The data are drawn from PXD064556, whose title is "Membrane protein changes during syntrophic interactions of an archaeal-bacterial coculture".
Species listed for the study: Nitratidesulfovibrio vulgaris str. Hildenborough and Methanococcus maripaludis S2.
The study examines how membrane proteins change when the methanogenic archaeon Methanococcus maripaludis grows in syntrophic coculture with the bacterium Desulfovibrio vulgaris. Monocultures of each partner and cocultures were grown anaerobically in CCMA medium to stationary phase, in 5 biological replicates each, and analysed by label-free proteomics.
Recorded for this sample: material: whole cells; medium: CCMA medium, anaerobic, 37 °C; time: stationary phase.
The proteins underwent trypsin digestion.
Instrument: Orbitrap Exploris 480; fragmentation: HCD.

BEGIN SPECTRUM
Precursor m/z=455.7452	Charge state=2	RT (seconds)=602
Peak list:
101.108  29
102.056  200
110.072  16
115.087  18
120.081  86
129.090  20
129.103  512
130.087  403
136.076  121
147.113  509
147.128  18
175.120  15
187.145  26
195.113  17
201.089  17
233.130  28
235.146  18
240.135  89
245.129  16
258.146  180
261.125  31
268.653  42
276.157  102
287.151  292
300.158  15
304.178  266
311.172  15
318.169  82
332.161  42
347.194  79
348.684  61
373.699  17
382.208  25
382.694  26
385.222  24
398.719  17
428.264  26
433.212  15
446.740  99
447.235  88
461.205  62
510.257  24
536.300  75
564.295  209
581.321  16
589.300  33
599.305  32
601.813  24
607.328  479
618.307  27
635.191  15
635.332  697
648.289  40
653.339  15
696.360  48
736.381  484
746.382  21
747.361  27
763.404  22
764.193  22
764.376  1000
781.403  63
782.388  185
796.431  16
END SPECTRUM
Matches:
1) FRPYAEK	99%
Mods: none | Chemical formula: C43H63N11O11 | Intensity explained: 80% | Cleavages seen: 6 of 6 | Species: Nitratidesulfovibrio vulgaris | Measured neutral mass: 909.476 Da | Order not fixed by the main ion series: none
Matched peaks: y1+ +K 147.113 | y2+ +E 276.157 | y3+ +A 347.194 | y4+ +Y 510.257 | y6++ +RP 382.208 | b2+ +FR 304.178 | b4+ +PY 564.295 | b5+ +A 635.332 | b5++ 318.169 | b6+ +E 764.376 | b6++ 382.694 | y1-H2O+ 129.103 | y1-NH3+ 130.087 | y2-H2O+ 258.146 | y5-H2O+ 589.300 | y6-NH3+ 746.382 | y6-NH3++ 373.699 | b2-NH3+ 287.151 | b5-NH3+ 618.307 | a4+ 536.300 | a6+ 736.381 | p-H2O++ 446.740 | p-NH3++ 447.235 | internal AE 201.089 | internal PY-CO 233.130 | internal PY 261.125 | internal PYA 332.161 | internal PYAE 461.205 | immonium K 101.108 | immonium E 102.056 | immonium F 120.081 | immonium Y 136.076